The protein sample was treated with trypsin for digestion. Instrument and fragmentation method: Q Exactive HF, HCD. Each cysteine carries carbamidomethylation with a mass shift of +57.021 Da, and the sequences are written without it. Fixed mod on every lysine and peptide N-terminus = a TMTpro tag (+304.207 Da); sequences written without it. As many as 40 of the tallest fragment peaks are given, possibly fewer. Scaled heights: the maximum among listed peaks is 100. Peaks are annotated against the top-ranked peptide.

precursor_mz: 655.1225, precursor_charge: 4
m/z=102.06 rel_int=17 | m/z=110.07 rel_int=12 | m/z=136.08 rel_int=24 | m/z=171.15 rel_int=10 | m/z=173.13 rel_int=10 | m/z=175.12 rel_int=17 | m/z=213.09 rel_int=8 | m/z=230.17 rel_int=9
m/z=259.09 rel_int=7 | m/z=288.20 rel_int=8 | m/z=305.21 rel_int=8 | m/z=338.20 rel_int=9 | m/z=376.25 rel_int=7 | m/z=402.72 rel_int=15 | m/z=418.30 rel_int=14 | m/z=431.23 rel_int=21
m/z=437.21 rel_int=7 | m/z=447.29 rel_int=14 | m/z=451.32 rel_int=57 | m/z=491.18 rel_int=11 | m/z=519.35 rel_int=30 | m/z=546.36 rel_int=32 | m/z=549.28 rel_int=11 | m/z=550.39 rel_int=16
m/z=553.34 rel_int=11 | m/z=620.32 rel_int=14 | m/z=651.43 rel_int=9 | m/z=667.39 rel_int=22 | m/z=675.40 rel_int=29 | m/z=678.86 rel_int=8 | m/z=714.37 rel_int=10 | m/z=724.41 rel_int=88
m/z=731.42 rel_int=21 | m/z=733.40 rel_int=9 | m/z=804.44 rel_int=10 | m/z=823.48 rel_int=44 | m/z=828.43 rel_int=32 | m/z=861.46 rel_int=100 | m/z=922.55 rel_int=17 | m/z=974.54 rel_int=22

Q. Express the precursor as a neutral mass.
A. 2616.461 Da, calculated as (m/z − 1.00728) × 4.

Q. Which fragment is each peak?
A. immonium E (102.06), immonium H (110.07), whole tag (305.21), HALD internal (437.21), y1 (451.32), b2 (549.28), y2 (550.39), b3 (620.32), y3 (651.43), b10(2+) (678.86), b11(2+) (714.37), b4 (733.40), b13(2+) (828.43)

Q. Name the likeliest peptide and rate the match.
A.
  EN[+0.9840]AITVGTQHALDPLTTVK - confident

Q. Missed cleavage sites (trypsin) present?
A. Zero.

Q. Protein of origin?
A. Mitochondrial outer membrane protein porin 3 (VDAC3, Q9SMX3), residues 208 to 226; the same sequence is also encoded elsewhere (other genes: 3).

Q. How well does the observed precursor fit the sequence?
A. Expected m/z 655.1228; deviation -0.4 ppm.

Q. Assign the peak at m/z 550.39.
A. Assignment for m/z 550.39: y2, i.e. the last 2 residues (VK), charge 1+.